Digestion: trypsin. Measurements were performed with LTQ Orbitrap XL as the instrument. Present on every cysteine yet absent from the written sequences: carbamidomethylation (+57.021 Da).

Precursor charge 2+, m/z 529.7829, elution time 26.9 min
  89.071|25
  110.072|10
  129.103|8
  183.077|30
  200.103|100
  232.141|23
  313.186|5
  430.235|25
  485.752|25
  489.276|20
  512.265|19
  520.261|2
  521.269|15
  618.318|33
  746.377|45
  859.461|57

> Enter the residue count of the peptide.
The peptide has 9 residues.

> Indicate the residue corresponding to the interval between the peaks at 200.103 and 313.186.
A residue mass of 113.084, that of leucine or isoleucine (L/I), matches the observed gap of 113.083.

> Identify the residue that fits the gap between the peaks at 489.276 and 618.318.
A gap of 129.042 fits glutamate (E), residue mass 129.043.

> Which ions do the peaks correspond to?
| m/z | ion |
|---|---|
| 232.14 | y2 +GR |
| 489.28 | y4 +KE |
| 618.32 | y5 +E |
| 746.38 | y6 +Q |
| 859.46 | y7 +L |
| 430.24 | y7(2+) |
| 200.10 | b2 +AQ |
| 313.19 | b3 +L |
| 485.75 | y8-NH3(2+) |
| 183.08 | b2-NH3 |
| 521.27 | precursor-NH3(2+) |

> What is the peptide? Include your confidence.
AQLQEKEGR - 99%

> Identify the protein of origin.
Tryptophan synthase beta chain (trpB, Q88RP6), residues 222 to 230.